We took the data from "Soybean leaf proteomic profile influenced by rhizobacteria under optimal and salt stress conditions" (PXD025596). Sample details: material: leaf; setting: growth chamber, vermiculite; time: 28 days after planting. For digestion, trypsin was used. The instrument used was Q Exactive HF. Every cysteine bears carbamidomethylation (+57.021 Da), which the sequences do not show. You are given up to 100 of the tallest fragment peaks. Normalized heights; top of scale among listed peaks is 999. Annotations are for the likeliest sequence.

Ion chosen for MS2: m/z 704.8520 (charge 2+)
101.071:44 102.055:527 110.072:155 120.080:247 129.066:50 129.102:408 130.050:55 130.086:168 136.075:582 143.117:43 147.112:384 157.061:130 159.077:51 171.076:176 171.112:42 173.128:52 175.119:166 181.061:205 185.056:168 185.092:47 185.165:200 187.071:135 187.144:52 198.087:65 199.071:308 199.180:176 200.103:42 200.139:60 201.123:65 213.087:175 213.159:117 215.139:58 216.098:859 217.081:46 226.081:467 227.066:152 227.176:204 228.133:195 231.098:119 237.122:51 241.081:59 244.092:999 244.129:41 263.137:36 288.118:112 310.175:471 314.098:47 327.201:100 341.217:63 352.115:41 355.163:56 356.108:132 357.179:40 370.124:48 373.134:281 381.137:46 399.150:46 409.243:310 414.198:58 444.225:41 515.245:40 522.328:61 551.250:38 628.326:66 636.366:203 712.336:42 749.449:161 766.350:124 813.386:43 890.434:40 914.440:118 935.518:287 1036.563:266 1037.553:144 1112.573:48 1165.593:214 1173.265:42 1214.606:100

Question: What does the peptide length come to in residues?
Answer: Peptide length = 12 residues.

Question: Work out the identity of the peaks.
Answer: y1 +K 147.112, y2 +Y 310.175, y3 +V 409.243, y4 +I 522.328, y5 +N 636.366, y6 +I 749.449, y8 +GE 935.518, y9 +T 1036.563, b2 +NE 244.092, b3 +E 373.134, y1-18 129.102, y1-17 130.086, b2-18 226.081, b2-17 227.066, b3-17 356.108, a2 216.098, internal TG 159.077, internal IV-28 185.165, internal GE 187.071, internal IN-28 200.139, internal ET-18 213.087, internal IV 213.159, internal IN 228.133, internal ET 231.098, internal VY 263.137, internal ETG 288.118, internal NIV 327.201, internal INI 341.217, internal GEIN 414.198, E immonium 102.055, Y immonium 136.075

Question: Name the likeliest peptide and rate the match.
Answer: NEETGEINIVYK
ID confidence: very high, 99%

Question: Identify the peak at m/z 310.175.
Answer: mz=310.175; ion=y2; description=the last 2 residues (YK), charge 1+

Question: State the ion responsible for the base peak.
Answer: The ion at m/z 244.092 is b2, corresponding to the first 2 residues (NE), charge 1+.